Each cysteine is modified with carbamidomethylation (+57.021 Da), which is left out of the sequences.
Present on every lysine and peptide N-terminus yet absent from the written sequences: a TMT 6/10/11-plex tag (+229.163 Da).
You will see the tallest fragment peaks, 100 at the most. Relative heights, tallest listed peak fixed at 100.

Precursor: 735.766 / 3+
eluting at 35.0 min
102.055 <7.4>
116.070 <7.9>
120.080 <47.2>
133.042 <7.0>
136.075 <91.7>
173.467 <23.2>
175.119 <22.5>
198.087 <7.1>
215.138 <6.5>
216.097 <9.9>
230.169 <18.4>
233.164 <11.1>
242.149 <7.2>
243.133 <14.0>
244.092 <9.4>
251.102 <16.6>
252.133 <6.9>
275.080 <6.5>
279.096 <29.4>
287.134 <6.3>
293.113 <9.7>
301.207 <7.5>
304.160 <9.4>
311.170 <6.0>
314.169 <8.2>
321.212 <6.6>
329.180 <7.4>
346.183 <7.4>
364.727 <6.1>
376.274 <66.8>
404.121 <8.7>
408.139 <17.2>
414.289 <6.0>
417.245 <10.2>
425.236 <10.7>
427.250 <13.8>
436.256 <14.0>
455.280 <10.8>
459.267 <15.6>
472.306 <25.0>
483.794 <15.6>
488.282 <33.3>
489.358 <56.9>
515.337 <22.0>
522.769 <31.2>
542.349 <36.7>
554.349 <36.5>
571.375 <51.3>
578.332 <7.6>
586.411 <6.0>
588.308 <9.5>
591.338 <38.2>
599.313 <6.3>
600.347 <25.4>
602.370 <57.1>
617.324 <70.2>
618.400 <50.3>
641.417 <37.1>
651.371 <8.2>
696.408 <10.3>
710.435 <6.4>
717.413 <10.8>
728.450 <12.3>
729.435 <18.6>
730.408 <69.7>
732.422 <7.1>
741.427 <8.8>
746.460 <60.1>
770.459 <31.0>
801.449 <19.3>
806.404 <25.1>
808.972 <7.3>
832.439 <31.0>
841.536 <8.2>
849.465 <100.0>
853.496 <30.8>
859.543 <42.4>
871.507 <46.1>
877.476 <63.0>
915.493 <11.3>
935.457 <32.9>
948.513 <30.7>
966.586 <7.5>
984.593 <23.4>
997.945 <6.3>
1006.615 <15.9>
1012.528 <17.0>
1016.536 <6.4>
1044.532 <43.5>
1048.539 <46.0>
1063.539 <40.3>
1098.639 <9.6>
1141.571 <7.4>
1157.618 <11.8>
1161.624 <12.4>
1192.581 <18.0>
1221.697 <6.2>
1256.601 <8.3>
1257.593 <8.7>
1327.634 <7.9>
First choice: TAISPATLNTFLQEIK
Reliability: high
PTMs: only the fixed ones
Theoretical neutral mass: 2204.2822 Da
Matched intensity: 30%
Bonds covered: 12 of 15
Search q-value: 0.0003
Source protein: Putative nonsense-mediated protein (CTHT_0029860, G0S8H1)
Location: 46-61
Taxon: Chaetomium thermophilum
Precursor neutral mass: 2204.276 Da
Order not fixed by the main ion series: T1-I3, P5-A6
Peak labels:
- 102.055: imm(E)
- 120.080: imm(F)
- 230.169: whole tag
- 311.170: int. TLN-H2O
- 329.180: int. TLN
- 364.727: y4-H2O++
- 376.274: y1
- 489.358: y2
- 515.337: b3
- 602.370: b4
- 618.400: y3
- 728.450: y4-H2O
- 729.435: y4-NH3
- 746.460: y4
- 770.459: b6
- 841.536: y5-H2O
- 853.496: b7-H2O
- 859.543: y5
- 871.507: b7
- 966.586: b8-H2O
- 984.593: b8
- 1006.615: y6
- 1098.639: b9
- 1221.697: y8
Probably mixed in: ALQVCNEIIEAFELGNR, charge 3, m/z 735.72; its peaks: y1 175.119, y3 346.183, b2 414.289, y4 459.267, b3 542.349, y5 588.308, b4 641.417, b5 801.449, b6 915.493, y8 935.457, b7 1044.532, y9 1048.539, b8 1157.618, y10 1161.624

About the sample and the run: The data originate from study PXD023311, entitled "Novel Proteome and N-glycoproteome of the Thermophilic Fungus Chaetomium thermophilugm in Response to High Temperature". Source organism: Thermochaetoides thermophila. Recorded for this sample: strain: CGMCC 3.17990; material: mycelium; medium: CCM medium; time: 3 days growth; temperature: 30, 50 and 55 °C mixed in one TMT set; fraction: 4. The proteins were cleaved with trypsin. The measurements used Q Exactive Plus as the mass spectrometer and HCD for fragmentation.